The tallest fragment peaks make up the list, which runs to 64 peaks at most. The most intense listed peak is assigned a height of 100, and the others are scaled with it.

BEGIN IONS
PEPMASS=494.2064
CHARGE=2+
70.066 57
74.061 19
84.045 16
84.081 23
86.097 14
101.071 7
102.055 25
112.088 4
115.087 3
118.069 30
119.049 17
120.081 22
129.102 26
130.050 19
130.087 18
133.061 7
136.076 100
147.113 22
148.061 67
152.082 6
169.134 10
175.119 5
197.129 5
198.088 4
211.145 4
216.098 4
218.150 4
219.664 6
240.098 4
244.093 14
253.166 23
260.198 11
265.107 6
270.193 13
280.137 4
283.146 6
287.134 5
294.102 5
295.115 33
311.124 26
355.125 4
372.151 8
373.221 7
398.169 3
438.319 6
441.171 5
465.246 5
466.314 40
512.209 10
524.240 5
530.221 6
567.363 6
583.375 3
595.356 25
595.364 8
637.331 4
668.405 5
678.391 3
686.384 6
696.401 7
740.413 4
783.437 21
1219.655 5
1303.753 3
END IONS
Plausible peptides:
#1 DQQSAFYE (firm)
Theoretical neutral mass: 986.3981 Da | Precursor mass error: +0.1 ppm | Matched intensity: 38% | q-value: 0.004 | Protein match: Immunoglobulin G-binding protein A (spa, P38507) | Protein positions: 103-110 | Taxon: Staphylococcus aureus | Cleavage: one end was not made by the enzyme
Annotation: 148.06 [y1 +E]; 311.12 [y2 +Y]; 244.09 [b2 +DQ]; 372.15 [b3 +Q]; 530.22 [b5 +SA]; 130.05 [y1-H2O]; 355.13 [b3-NH3]; 441.17 [b4-H2O]; 512.21 [b5-H2O]; 216.10 [a2]; 287.13 [int QSA]; 84.05 [imm E-H2O]; 101.07 [imm Q]; 102.06 [imm E]; 120.08 [imm F]; 136.08 [imm Y]

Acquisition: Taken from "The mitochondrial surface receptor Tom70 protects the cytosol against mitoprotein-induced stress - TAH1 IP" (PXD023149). The sample material stems from Saccharomyces cerevisiae. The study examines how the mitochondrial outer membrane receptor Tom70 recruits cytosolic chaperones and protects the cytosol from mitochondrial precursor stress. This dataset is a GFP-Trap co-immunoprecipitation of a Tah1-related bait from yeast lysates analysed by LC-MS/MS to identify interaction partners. The sample: material: cell lysate; extract: GFP-Trap immunoprecipitate. The protease used was trypsin. Mass spectrometer used: Q Exactive HF. Multiply charged fragments may be listed at their singly charged m/z, since the data were charge-deconvoluted.